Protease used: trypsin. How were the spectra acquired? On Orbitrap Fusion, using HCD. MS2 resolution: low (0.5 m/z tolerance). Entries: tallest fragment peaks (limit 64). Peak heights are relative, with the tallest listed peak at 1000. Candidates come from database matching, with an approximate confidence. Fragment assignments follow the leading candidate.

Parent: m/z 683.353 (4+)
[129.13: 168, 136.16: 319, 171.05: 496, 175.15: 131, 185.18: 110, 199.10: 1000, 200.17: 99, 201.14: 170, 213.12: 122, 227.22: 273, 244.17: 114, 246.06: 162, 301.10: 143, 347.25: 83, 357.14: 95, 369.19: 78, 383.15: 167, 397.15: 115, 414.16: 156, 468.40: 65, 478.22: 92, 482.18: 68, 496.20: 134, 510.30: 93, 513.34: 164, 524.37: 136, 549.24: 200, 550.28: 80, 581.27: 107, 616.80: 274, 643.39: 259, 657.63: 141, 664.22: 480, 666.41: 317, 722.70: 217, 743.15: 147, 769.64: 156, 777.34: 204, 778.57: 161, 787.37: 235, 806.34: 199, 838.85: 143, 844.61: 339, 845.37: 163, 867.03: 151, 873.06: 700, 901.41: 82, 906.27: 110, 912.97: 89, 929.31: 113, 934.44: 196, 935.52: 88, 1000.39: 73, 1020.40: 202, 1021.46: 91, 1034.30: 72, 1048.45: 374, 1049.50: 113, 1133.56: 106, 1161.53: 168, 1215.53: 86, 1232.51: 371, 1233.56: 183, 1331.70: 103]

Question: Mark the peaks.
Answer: {"199.10": "b2", "171.05": "a2", "664.22": "y6", "136.16": "immonium Y", "777.34": "y7", "1020.40": "y9", "549.24": "y5", "246.06": "y2", "743.15": "b13^2", "175.15": "y1", "906.27": "y8", "1133.56": "y10", "478.22": "y4", "1021.46": "y9 M+1", "912.97": "b16^2", "347.25": "y3", "550.28": "y5 M+1", "1034.30": "b18^2"}

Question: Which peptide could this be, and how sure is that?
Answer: {"VVYGATFRFDKEALINELDAMTAR": "99%"}

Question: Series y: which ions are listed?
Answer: y1, y2, y3, y4, y5, y6, y7, y8, y9 and y10.

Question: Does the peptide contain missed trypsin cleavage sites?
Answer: 2: after R8 and K11.

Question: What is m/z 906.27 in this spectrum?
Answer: m/z 906.27 is due to y8, that is, the last 8 residues (ELDAMTAR), charge 1+.

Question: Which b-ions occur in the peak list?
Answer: b2, b13, b16 and b18.